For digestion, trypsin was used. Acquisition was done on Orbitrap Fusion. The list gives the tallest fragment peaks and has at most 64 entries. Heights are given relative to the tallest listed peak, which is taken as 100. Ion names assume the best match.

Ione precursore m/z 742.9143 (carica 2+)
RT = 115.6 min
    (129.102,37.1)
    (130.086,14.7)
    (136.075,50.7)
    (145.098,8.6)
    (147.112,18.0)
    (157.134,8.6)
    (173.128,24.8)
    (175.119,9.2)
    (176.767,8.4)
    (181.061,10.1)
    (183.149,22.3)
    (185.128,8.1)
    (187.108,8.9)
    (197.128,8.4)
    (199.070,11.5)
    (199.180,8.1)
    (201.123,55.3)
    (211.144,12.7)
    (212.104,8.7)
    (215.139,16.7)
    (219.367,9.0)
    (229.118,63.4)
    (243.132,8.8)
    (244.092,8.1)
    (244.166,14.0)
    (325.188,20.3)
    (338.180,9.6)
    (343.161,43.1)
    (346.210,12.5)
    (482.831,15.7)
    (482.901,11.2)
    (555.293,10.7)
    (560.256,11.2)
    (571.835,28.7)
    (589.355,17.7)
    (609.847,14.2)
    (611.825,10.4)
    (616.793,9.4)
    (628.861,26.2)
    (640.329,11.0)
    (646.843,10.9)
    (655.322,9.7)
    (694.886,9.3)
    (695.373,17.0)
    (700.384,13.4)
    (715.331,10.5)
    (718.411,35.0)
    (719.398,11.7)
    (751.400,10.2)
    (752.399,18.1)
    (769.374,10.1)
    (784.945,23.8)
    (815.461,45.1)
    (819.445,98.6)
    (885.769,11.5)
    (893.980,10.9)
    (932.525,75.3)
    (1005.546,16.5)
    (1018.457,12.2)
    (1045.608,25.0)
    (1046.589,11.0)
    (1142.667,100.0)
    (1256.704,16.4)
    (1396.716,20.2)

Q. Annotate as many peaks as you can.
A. 147.112: y1, 589.355: y5, 819.445: y7, 932.525: y8, 1045.608: y9, 1142.667: y10, 571.835: y10²⁺, 1256.704: y11, 628.861: y11²⁺, 229.118: b2, 343.161: b3, 129.102: y1-H2O, 130.086: y1-NH3, 700.384: y6-H2O, 201.123: a2, 183.149: PI-CO internal, 197.128: LT-H2O internal, 211.144: PI internal, 212.104: NP internal, 215.139: LT internal, 244.092: EN internal, 325.188: NPI internal

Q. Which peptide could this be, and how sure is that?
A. VENPILTETDLLK
Posterior probability: 99%
Close rivals: nothing close

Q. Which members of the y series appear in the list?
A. y1, y5, y7, y8, y9, y10 and y11.

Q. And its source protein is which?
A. Glutamate synthase (Ferredoxin) (gltB, A0A3E2VDB1, Enterocloster citroniae), residues 558 to 570 (shared; other genes: 1).

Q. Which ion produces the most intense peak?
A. The signal at m/z 1142.667 is annotated y10: the last 10 residues (PILTETDLLK), charge 1+.

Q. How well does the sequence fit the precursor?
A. A theoretical m/z of 742.9140 puts the error at +0.5 ppm.